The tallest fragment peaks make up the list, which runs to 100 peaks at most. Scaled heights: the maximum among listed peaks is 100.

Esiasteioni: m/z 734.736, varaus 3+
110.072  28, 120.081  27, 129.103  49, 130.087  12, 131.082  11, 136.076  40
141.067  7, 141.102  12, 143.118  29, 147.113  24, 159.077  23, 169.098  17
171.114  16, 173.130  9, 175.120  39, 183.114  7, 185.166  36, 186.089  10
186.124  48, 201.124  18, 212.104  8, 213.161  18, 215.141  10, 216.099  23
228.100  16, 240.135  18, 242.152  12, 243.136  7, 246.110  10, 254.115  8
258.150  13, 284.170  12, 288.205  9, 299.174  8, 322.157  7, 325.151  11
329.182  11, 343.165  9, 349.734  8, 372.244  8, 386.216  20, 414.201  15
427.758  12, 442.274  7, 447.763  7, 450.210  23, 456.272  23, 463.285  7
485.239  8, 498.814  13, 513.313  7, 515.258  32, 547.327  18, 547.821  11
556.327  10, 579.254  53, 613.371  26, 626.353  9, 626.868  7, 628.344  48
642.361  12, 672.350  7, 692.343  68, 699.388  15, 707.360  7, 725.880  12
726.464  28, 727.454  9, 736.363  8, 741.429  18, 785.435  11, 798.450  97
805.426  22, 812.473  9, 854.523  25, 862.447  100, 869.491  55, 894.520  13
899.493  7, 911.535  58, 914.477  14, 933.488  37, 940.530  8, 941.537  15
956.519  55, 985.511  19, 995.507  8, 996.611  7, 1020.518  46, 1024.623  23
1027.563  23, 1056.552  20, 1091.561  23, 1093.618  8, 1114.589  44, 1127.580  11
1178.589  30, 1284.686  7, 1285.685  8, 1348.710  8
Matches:
1) LVK[Carbamidomethyl]SQLQGLSASAGLLEQM[Oxidation]R, more likely than not, 70%
Measured neutral mass: 2201.186 Da
Explained peaks:
175.120 → y(1)
185.166 → a(2)
213.161 → b(2)
216.099 → int SAG
228.100 → int SAS-H2O
242.152 → int AGL
246.110 → int SAS
299.174 → int LQG
322.157 → y(2)
329.182 → int SQL
386.216 → y(3)-CH4SO
427.758 → b(7)++
447.763 → b(8)-NH3++
450.210 → y(3)
456.272 → b(8)++
515.258 → y(4)-CH4SO
547.327 → b(10)-H2O++
547.821 → b(10)-NH3++
556.327 → b(10)++
579.254 → y(4)
613.371 → b(5)
626.353 → b(12)-H2O++
628.344 → y(5)-CH4SO
692.343 → y(5)
699.388 → b(14)++
726.464 → b(6)
741.429 → y(6)-CH4SO
798.450 → y(7)-CH4SO
805.426 → y(6)
812.473 → b(16)++
854.523 → b(7)
862.447 → y(7)
869.491 → y(8)-CH4SO
894.520 → b(8)-NH3
911.535 → b(8)
933.488 → y(8)
956.519 → y(9)-CH4SO
995.507 → y(18)++
1020.518 → y(9)
1024.623 → b(9)
1027.563 → y(10)-CH4SO
1091.561 → y(10)
1093.618 → b(10)-H2O
1114.589 → y(11)-CH4SO
1178.589 → y(11)
1348.710 → y(13)

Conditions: The sample is from Homo sapiens. Sample conditions: material: integrin adhesion complexes from keratinocytes; time: 72 h culture; extract: DTBP-crosslinked integrin adhesion complex isolation, in-gel trypsin digestion. Protease: trypsin. MS instrument: Q Exactive HF.